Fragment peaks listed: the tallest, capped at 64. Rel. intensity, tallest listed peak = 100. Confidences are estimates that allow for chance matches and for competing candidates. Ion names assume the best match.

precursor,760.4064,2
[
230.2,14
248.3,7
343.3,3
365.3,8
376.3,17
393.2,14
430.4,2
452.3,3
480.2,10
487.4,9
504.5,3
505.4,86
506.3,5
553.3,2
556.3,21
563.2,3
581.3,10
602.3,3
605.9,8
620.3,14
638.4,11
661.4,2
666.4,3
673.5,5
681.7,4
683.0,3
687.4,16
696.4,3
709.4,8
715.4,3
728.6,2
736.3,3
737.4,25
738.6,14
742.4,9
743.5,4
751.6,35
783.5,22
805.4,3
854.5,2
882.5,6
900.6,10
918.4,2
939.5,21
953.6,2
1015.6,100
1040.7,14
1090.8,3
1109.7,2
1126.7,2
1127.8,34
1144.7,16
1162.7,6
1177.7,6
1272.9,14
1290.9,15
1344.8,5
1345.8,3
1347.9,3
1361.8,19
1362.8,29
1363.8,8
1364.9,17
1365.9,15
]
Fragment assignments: 376.3 [y1] | 505.4 [y2] | 620.3 [y3] | 783.5 [y4] | 939.5 [y6] | 1040.7 [y7] | 1127.8 [y8] | 393.2 [b1] | 480.2 [b2] | 581.3 [b3] | 638.4 [b4] | 737.4 [b5] | 900.6 [b6] | 1015.6 [b7] | 1144.7 [b8] | 487.4 [y2-H2O] | 602.3 [y3-H2O] | 1109.7 [y8-H2O] | 563.2 [b3-H2O] | 365.3 [a1] | 452.3 [a2] | 553.3 [a3] | 709.4 [a5] | 751.6 [p-H2O(2+)] | 506.3 [y2 isotope] | 738.6 [b5 isotope]
Candidate sequences: {"[TMT6plex]-YSTGVYDEK[TMT6plex]": "99%"}
PTMs: a TMT 6/10/11-plex tag on the N-terminus and a TMT 6/10/11-plex tag on K9; Calculated mass: 1518.7972 Da; Organism: Paratrimastix pyriformis; Termini: one end was not made by the enzyme; Residues the ladder does not order: none

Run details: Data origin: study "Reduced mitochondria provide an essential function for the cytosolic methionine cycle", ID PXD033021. Source species: Paratrimastix pyriformis. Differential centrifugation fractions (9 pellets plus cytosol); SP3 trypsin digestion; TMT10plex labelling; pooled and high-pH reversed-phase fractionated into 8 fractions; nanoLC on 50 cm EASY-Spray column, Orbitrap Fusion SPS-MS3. Sample conditions: material: cells; tmt channels: differential centrifugation subcellular fractions (LOPIT). Enzymatic digestion was performed using trypsin. Fragmentation by CID; spectra measured on Orbitrap Fusion. Fragment m/z values are accurate only to about 0.5.